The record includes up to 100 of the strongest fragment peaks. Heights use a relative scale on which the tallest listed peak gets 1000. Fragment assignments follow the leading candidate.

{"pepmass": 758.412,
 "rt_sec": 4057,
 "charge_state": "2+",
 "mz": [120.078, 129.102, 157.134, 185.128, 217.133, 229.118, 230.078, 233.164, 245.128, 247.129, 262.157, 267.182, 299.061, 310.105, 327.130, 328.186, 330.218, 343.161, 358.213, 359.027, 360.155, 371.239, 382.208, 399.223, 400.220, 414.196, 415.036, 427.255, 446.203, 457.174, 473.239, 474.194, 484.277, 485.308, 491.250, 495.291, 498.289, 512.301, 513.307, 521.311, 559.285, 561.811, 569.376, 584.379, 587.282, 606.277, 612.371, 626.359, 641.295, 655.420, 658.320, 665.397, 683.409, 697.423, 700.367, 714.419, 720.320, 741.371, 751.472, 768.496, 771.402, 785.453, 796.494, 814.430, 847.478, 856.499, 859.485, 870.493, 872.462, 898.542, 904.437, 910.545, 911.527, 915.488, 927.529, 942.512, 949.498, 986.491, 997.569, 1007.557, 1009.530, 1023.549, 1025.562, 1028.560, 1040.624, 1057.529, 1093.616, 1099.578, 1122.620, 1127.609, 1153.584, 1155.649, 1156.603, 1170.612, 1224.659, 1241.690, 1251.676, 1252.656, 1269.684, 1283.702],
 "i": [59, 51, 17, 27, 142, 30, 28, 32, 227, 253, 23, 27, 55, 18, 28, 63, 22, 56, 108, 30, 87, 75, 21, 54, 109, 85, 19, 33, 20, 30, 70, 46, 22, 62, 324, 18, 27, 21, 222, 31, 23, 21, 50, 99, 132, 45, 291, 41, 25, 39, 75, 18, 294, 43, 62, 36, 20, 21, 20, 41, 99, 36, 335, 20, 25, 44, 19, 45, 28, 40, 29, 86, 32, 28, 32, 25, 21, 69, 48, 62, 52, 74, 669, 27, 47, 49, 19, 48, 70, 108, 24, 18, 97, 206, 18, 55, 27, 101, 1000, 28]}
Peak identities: y2 +ID (247.129), y4 +PF (491.250), y5 +D (606.277), y6 +N (720.320), y8 +AI (904.437), b4 (400.220), b5 +I (513.307), b6 +V (612.371), b7 +A (683.409), b8 +I (796.494), b10 +ND (1025.562), b11 +P (1122.620), b11²⁺ (561.811), b12 +F (1269.684), y2-H2O (229.118), y4-H2O (473.239), y9-NH3 (986.491), b3-H2O (267.182), b4-H2O (382.208), b5-H2O (495.291), b7-H2O (665.397), b10-H2O (1007.557), b12-H2O (1251.676), b12-NH3 (1252.656), a5 (485.308), a6 (584.379), a8 (768.496), a10 (997.569), a12 (1241.690), int(AI-CO) (157.134), int(AI) (185.128), int(PF-CO) (217.133), int(ND) (230.078), int(PF) (245.128), int(NDP) (327.130), int(VDI) (328.186), int(IND) (343.161), int(PFI) (358.213), int(DPF) (360.155), int(DIVA) (399.223), int(AIND) (414.196), int(VDIV) (427.255)
ID: GKVDIVAINDPFID [0.99]
Modified residues: none; Matched intensity: 68%; Protein match: Glyceraldehyde-3-phosphate dehydrogenase (GAPDH, P04406); Measured neutral mass: 1514.809 Da; Order not shown by the fragments: G1-D4, I13-D14

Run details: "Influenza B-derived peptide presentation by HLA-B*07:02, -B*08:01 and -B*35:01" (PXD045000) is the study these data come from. Sample species: Homo sapiens. Experimental condition: strain: C1R.B*35:01; material: B-lymphoblastoid cells; genotype: transfected with HLA-B*35:01; treatment: uninfected; extract: HLA class I peptides immunopurified with W6/32 antibody; fraction: pool 2. These peptides were analyzed without prior protease digestion. The instrument was Q Exactive.